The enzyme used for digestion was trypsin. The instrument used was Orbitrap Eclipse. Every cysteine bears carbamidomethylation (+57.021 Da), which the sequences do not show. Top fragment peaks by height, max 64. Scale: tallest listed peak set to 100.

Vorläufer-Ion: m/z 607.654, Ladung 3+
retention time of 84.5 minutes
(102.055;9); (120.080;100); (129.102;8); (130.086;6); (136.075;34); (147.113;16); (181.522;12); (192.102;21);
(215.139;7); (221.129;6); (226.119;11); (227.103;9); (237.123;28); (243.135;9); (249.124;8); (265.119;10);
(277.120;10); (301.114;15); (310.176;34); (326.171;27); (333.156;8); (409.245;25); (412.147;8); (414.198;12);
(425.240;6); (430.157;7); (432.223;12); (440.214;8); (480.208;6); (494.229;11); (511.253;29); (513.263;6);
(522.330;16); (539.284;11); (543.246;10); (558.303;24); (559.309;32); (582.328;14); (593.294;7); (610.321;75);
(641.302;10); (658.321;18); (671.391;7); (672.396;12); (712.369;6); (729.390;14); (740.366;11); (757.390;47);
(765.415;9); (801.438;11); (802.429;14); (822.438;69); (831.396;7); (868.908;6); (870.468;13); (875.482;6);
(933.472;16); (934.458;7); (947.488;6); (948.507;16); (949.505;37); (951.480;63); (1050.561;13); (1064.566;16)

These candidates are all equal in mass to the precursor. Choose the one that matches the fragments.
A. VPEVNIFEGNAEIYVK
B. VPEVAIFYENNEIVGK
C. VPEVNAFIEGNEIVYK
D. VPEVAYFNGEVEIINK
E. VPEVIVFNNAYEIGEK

C fits best.

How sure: 0.99
Fragment matches:
y1 147.113
y2 310.176
y3 409.245
y4 522.330
y6 765.415
y7 822.438
y8 951.480
y9 1064.566
b3 326.171
b4 425.240
b5 539.284
b6 610.321
b7 757.390
b8 870.468
y1-18 129.102
y1-17 130.086
y8-18 933.472
y8-17 934.458
b6-17 593.294
b7-17 740.366
a6 582.328
a7 729.390
int(IE-28) 215.139
int(PE) 227.103
int(IE) 243.135
int(EGN) 301.114
int(NAF) 333.156
int(EVNA) 414.198
int(EGNE) 430.157
int(VNAF) 432.223
int(PEVN) 440.214
int(PEVNA) 511.253
int(PEVNAF) 658.321
imm(E) 102.055
imm(F) 120.080
imm(Y) 136.075